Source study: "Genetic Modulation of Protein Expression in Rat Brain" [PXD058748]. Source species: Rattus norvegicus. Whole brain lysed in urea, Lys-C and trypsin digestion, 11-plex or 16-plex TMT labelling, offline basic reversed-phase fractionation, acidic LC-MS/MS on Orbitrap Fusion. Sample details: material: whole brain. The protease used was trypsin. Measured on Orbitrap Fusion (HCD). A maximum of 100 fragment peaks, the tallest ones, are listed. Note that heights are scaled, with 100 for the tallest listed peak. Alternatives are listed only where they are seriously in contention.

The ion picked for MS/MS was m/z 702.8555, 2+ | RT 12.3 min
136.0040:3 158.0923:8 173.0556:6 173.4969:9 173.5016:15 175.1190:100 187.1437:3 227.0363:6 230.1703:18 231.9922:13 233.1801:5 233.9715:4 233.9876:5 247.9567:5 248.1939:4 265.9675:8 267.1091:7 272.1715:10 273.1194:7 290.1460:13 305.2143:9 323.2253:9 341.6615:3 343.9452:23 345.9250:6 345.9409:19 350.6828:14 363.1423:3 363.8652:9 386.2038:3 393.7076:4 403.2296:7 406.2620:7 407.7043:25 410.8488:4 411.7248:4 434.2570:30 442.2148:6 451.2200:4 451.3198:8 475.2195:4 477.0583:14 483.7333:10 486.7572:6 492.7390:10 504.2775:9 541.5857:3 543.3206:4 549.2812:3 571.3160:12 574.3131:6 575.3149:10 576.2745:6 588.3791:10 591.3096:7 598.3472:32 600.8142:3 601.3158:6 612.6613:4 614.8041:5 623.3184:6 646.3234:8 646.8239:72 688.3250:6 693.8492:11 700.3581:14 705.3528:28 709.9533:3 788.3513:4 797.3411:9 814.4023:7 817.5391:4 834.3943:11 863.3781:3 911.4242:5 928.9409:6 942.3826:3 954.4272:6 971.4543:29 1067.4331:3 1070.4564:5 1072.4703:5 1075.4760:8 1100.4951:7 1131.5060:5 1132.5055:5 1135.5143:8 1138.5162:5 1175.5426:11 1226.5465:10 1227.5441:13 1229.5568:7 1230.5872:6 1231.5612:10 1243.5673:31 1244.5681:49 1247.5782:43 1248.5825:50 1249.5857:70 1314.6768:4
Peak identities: 175.1190 = y(1) +R, 290.1460 = y(2) +D, 403.2296 = y(3) +L, 504.2775 = y(4) +T, 591.3096 = y(5) +S, 705.3528 = y(6) +N, 834.3943 = y(7) +E, 971.4543 = y(8) +H, 434.2570 = b(1) +(tmtpro)-E, 571.3160 = b(2) +H, 700.3581 = b(3) +E, 814.4023 = b(4) +N, 407.7043 = b(4)++, 451.2200 = b(5)++ +S, 1230.5872 = b(8) +TLD, 158.0923 = y(1)-NH3, 273.1194 = y(2)-NH3, 386.2038 = y(3)-NH3, 688.3250 = y(6)-NH3, 954.4272 = y(8)-NH3, 442.2148 = b(5)-H2O++, 492.7390 = b(6)-H2O++, 549.2812 = b(7)-H2O++, 406.2620 = a(1), 543.3206 = a(2), 693.8492 = precursor-H2O++, 305.2143 = intact tag
ID: (tmtpro)-EHENSTLDR
Reliability: 99%
PTMs: a TMTpro tag on the N-terminus
Calculated monoisotopic mass: 1403.6966 Da
Mass error: -0.1 ppm
Cleavages seen: 8 of 8
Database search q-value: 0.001